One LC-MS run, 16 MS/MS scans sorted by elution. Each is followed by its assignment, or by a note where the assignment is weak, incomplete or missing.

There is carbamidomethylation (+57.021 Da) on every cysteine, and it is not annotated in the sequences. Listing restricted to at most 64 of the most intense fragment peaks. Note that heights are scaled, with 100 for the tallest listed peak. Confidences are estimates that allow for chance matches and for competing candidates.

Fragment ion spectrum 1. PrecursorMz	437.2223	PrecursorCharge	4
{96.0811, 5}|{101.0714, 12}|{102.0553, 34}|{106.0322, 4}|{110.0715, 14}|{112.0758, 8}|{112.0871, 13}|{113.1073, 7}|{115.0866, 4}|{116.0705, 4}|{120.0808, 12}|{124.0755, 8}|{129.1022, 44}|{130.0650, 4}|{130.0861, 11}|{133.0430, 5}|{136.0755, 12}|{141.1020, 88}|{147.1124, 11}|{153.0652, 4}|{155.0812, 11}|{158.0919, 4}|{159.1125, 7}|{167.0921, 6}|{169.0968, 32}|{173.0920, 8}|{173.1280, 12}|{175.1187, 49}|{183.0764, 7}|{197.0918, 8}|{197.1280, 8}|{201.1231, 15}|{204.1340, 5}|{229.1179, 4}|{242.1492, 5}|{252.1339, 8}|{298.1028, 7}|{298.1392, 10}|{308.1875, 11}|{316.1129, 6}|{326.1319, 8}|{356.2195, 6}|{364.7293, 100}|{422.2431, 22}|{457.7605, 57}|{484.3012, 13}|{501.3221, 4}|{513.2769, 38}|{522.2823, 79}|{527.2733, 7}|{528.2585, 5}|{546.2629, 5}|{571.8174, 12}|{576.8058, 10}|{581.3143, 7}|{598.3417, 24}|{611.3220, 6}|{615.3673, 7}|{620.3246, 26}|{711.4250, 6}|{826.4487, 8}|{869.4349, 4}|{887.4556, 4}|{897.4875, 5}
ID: not identified
Observed mass: 1744.860 Da

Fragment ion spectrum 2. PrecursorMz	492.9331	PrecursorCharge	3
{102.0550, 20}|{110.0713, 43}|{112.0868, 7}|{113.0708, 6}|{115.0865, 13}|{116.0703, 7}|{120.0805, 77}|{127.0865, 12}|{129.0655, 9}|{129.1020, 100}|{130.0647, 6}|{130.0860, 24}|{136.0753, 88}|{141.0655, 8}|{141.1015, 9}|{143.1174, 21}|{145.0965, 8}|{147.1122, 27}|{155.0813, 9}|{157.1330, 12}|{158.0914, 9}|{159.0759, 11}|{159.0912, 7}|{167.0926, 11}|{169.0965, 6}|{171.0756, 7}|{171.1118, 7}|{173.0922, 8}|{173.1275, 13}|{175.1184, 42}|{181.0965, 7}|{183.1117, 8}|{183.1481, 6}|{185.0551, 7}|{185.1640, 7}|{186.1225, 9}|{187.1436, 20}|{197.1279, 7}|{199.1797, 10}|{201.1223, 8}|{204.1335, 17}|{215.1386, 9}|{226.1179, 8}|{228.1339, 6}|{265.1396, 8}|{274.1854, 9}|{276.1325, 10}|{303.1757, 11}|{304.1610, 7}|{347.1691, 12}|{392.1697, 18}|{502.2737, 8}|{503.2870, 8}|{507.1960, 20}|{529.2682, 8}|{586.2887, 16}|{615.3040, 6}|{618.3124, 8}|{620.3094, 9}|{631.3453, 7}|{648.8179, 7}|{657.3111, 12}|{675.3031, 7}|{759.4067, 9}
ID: KTSLQVYAGPEQR
Confidence in the match: tentative, 45%
Observed mass: 1475.777 Da
Annotation: 175.1184: y1, 303.1757: y2, 529.2682: y4, 265.1396: y4^2+, 586.2887: y5, 159.0912: b3^2+, 158.0914: y1-17, 615.3040: y11-18^2+, 102.0550: immonium E, 112.0868: immonium R-17, 136.0753: immonium Y

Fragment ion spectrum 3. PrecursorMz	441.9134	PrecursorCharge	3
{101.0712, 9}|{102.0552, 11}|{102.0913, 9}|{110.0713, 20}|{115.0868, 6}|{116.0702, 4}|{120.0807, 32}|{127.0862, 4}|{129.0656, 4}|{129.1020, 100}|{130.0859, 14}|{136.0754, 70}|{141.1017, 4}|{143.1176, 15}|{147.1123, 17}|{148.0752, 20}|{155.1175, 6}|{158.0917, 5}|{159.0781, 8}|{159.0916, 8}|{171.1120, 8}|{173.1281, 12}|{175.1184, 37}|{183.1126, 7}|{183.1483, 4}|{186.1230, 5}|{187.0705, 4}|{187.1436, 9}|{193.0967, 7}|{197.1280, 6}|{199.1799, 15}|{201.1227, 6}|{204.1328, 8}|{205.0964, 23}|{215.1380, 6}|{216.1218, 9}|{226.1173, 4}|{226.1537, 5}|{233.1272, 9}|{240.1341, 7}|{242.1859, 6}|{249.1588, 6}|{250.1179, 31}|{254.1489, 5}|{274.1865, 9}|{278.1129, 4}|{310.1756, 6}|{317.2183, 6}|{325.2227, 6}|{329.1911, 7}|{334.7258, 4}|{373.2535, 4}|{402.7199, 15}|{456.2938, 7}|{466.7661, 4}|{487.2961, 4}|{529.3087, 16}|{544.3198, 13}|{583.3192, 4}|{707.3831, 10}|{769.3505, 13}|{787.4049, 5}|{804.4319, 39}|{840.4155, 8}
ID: ILGSIEQHEGLK
Confidence in the match: leaning, 65%
Observed mass: 1322.718 Da
Annotation: 147.1123: y1, 317.2183: y3, 583.3192: y5, 840.4155: y7, 129.1020: y1-18, 130.0859: y1-17, 242.1859: y2-18, 199.1799: a2, 101.0712: immonium Q, 102.0552: immonium E, 110.0713: immonium H

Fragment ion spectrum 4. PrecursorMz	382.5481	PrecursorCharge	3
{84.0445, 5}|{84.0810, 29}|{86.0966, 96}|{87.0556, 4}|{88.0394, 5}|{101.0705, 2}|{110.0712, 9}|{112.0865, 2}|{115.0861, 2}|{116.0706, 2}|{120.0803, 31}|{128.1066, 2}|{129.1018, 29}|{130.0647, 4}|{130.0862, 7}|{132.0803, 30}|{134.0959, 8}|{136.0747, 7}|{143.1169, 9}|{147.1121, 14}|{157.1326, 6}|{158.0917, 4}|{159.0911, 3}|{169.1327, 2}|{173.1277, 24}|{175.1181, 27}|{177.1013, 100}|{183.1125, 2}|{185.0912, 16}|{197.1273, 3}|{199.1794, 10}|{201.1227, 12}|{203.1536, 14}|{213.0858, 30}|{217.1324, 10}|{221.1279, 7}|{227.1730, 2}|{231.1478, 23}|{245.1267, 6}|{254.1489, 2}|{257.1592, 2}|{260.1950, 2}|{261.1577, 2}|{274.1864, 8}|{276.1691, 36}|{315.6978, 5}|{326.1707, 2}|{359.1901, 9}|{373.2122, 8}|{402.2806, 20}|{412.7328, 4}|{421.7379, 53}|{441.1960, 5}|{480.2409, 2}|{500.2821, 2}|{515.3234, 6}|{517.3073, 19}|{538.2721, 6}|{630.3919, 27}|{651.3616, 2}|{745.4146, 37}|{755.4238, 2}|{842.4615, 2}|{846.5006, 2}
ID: no reliable match
Observed mass: 1144.622 Da

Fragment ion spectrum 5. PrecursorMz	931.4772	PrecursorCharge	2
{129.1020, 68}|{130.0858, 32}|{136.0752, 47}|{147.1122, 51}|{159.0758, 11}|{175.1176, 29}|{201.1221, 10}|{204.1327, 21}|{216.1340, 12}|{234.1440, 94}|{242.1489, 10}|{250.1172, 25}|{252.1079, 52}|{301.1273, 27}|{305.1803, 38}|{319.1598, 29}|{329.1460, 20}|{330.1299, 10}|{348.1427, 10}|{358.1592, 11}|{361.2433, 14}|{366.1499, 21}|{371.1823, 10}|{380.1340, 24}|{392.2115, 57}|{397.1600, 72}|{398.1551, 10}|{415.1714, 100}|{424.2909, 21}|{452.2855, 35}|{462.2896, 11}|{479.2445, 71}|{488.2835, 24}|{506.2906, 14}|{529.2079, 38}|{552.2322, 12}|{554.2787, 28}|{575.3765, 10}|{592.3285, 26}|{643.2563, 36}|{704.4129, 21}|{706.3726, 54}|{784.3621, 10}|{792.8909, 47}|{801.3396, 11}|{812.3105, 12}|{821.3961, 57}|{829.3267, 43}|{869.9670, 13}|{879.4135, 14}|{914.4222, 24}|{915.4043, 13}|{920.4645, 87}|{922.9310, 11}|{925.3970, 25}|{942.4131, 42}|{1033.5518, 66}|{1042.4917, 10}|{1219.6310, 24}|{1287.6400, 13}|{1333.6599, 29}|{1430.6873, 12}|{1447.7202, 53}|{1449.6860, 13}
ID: no confident match
Observed mass: 1860.940 Da

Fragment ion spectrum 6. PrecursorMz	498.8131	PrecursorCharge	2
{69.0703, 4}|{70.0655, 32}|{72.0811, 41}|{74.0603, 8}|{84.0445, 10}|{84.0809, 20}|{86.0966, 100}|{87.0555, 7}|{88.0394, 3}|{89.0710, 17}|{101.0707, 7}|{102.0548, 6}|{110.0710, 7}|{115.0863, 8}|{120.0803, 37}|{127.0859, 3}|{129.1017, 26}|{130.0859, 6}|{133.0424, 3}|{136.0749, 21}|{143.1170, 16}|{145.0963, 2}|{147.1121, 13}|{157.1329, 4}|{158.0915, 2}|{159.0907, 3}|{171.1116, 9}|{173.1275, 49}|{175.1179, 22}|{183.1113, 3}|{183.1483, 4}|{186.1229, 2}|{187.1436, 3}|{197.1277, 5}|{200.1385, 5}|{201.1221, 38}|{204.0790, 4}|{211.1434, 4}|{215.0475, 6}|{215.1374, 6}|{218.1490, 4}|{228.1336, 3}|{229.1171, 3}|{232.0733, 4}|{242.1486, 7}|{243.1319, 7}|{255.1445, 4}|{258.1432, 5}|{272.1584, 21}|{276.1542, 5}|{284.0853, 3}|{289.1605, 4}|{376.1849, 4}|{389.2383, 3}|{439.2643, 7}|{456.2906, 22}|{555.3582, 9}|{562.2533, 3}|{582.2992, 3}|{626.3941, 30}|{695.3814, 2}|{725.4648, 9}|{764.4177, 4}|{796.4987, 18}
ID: no peptide assigned
Observed mass: 995.612 Da

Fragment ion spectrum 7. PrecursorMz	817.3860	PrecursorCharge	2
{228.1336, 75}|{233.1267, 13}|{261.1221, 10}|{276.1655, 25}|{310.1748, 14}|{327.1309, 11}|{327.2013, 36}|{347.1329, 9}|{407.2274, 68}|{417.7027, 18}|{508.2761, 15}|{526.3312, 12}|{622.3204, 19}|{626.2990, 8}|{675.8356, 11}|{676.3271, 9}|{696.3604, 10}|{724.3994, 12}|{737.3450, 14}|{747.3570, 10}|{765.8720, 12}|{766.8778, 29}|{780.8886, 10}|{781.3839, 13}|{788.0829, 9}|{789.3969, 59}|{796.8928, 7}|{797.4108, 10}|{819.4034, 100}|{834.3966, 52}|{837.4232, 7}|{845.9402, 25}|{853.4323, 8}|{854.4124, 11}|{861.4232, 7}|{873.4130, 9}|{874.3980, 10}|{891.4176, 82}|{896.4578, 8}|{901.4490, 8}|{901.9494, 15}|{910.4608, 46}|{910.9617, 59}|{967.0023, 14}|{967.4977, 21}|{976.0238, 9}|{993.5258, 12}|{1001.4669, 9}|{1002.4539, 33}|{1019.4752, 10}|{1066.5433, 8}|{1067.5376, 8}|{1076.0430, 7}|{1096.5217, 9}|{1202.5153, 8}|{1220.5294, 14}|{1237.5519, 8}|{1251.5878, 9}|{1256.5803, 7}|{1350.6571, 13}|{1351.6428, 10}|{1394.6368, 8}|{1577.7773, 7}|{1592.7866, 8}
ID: unidentified
Observed mass: 1632.757 Da

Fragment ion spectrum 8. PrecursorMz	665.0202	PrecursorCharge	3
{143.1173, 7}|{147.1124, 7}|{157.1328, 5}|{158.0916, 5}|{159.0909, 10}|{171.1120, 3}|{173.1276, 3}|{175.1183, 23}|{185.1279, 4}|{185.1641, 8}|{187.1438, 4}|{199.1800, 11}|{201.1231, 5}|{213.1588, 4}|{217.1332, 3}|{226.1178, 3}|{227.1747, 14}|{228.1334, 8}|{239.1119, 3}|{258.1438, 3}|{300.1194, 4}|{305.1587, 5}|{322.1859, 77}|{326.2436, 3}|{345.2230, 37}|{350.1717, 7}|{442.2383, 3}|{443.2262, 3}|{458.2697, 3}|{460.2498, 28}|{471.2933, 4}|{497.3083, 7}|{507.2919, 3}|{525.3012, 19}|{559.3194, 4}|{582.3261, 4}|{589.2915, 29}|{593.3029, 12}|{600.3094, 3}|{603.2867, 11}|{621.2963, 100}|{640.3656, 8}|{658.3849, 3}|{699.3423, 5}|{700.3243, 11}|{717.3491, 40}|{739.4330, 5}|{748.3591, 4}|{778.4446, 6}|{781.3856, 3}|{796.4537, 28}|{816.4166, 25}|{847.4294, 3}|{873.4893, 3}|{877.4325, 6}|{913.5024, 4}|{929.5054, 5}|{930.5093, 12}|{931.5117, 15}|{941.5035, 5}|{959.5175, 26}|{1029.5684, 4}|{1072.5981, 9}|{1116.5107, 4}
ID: not identified
Observed mass: 1992.039 Da

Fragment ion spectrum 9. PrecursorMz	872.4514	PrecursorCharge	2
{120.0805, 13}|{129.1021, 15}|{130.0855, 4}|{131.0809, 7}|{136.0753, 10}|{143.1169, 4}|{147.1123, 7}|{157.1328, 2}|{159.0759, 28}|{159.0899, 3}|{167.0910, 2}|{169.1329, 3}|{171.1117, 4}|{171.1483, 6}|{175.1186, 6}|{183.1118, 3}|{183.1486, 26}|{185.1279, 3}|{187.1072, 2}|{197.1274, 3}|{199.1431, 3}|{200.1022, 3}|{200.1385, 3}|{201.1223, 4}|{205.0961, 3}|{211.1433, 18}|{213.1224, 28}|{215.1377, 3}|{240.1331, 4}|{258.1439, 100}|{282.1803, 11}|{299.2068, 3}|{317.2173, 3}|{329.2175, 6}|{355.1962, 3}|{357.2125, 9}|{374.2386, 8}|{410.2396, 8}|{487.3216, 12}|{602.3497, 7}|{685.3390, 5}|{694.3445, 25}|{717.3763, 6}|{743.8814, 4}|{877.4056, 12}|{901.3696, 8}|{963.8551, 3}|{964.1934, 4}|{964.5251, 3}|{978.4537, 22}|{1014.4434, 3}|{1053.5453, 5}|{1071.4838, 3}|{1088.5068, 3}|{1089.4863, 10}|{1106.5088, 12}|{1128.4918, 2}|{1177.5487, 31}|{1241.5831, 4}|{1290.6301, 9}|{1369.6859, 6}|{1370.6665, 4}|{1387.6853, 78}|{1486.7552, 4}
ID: TVGITTPPVQCTDGGIK
Confidence in the match: tentative, 50%
Observed mass: 1742.888 Da
Annotation: 147.1123: y1, 317.2173: y3, 374.2386: y4, 1486.7552: y14, 743.8814: y14^2+, 201.1223: b2, 258.1439: b3, 1370.6665: b13, 129.1021: y1-18, 130.0855: y1-17, 299.2068: y3-18, 357.2125: y4-17, 183.1118: b2-18, 240.1331: b3-18

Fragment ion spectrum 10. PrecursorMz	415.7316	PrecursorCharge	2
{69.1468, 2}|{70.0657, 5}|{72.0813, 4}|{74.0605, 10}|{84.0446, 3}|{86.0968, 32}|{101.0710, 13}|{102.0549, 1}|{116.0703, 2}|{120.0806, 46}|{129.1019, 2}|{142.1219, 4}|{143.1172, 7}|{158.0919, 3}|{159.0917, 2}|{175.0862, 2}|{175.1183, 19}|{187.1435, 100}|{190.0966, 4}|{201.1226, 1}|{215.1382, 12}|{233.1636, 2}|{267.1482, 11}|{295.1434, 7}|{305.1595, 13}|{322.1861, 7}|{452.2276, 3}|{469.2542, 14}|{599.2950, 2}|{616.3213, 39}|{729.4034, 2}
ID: no confident match
Observed mass: 829.449 Da

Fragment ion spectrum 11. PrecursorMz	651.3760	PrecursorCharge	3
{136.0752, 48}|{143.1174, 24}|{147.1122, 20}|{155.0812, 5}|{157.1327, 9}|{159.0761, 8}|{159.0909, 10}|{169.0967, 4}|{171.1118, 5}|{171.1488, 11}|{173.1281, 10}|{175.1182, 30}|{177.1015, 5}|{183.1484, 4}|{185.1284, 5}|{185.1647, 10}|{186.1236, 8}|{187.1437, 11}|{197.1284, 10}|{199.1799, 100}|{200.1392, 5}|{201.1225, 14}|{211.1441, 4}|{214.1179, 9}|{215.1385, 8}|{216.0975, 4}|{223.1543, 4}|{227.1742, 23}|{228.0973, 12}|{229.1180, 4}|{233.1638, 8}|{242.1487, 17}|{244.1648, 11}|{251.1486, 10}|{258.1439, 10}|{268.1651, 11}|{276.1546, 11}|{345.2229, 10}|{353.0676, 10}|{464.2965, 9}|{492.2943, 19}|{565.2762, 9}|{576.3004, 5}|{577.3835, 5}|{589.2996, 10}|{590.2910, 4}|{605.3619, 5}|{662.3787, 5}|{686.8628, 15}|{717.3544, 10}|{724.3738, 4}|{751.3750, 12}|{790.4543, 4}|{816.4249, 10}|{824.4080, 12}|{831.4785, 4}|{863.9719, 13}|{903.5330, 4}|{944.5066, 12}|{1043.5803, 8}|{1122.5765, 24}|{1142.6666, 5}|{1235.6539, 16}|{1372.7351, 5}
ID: unidentified
Observed mass: 1951.106 Da

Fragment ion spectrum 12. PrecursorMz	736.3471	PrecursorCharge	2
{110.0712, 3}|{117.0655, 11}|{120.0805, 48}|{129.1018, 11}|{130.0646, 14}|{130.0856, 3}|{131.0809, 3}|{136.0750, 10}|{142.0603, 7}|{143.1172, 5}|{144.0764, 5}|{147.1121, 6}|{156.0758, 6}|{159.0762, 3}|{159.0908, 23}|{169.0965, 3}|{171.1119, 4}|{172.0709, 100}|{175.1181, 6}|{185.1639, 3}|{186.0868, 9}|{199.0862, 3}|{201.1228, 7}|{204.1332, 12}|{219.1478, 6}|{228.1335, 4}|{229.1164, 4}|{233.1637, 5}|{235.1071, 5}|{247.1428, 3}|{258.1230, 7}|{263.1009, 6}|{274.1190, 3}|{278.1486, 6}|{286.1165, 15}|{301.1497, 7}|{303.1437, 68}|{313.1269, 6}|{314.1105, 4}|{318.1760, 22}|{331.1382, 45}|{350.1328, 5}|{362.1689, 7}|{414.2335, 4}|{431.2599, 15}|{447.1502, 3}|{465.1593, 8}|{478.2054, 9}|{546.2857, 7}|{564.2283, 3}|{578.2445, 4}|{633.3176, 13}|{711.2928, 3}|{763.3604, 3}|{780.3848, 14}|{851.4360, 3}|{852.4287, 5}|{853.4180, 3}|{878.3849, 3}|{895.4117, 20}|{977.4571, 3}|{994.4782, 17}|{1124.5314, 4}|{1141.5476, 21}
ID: AYFRGNDEESVGK
Confidence in the match: doubtful, 30%
Observed mass: 1470.680 Da
Annotation: 147.1121: y1, 204.1332: y2, 763.3604: y7, 235.1071: b2, 129.1018: y1-18, 130.0856: y1-17, 120.0805: immonium F, 136.0750: immonium Y

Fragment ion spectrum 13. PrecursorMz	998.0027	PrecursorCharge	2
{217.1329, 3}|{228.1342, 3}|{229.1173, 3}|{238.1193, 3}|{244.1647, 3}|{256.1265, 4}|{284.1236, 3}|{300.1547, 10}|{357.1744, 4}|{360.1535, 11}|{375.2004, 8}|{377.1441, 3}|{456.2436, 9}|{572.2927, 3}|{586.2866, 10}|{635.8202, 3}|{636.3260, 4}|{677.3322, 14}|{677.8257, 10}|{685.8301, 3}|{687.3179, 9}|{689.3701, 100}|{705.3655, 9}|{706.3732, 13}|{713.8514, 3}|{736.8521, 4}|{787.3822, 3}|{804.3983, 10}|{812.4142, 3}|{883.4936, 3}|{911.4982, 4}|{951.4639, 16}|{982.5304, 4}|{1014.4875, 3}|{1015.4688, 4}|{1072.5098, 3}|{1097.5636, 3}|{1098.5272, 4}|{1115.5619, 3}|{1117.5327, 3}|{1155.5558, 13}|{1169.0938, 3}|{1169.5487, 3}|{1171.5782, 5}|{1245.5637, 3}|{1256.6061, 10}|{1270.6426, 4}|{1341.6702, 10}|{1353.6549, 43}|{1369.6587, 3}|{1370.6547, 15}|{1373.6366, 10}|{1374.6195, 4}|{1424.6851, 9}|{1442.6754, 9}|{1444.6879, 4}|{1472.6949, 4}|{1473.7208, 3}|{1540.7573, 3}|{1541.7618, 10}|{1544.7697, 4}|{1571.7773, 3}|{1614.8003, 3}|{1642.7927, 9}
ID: no peptide assigned
Observed mass: 1993.991 Da

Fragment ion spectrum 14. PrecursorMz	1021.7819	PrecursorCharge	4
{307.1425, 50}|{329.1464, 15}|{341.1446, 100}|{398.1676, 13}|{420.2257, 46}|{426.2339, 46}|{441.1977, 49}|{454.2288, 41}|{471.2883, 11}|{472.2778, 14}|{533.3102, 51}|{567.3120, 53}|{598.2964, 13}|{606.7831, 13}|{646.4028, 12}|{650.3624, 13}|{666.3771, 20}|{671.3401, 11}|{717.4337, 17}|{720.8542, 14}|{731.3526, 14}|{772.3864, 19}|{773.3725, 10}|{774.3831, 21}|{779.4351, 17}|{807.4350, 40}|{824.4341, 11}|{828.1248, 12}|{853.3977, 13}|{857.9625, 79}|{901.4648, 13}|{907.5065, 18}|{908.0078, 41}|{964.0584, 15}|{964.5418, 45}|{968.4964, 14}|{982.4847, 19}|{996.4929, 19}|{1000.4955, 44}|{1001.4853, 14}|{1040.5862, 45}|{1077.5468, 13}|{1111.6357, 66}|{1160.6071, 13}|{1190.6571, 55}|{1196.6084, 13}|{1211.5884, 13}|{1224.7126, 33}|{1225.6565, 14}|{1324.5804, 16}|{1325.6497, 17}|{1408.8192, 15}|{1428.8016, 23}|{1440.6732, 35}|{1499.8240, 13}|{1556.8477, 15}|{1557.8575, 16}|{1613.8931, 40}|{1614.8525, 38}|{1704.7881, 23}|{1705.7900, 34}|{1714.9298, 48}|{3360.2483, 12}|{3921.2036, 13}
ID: none found
Observed mass: 4083.098 Da

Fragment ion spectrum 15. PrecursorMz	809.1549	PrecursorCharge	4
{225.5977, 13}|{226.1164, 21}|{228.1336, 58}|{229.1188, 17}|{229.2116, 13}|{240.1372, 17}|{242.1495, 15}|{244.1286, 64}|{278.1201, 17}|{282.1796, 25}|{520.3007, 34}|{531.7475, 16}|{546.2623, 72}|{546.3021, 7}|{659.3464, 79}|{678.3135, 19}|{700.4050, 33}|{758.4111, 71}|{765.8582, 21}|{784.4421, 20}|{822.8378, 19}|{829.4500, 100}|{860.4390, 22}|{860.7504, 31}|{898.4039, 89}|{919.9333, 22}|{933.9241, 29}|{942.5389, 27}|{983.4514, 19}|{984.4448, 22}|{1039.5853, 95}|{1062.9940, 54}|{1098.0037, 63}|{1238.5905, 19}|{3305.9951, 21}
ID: TWGAVGSAAYMFLHYAVM[Oxidation]VAYVAQGGANLAK
Confidence in the match: doubtful, 30%
Also possible: TWGAVGSAAYM[Oxidation]FLHYAVMVAYVAQGGANLAK - doubtful, 25%
Observed mass: 3232.590 Da
Annotation for the leading candidate: 758.4111: y8, 829.4500: y9, 546.3021: y11^2+, 1238.5905: b23^2+, 1062.9940: b20-18^2+

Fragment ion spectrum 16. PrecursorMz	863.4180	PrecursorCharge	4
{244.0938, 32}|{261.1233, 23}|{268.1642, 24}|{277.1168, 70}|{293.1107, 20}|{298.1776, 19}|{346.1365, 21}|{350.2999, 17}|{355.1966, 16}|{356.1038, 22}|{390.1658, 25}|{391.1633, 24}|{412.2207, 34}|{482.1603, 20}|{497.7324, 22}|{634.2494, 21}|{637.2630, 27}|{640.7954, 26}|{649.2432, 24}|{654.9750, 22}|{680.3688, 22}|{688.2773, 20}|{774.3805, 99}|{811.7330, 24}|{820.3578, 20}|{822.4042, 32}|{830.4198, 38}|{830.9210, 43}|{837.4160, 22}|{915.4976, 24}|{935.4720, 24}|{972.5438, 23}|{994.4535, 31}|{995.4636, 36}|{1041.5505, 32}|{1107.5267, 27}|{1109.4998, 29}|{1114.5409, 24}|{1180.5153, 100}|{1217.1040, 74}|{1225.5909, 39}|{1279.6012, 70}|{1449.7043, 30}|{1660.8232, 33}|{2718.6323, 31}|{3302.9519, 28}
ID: unknown
Observed mass: 3449.643 Da

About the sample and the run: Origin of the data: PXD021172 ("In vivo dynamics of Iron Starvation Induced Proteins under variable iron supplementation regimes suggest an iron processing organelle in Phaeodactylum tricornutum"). The analysed material came from Phaeodactylum tricornutum. Sample details: material: cells. Digestion: trypsin. What were the spectra measured on? Q Exactive Plus.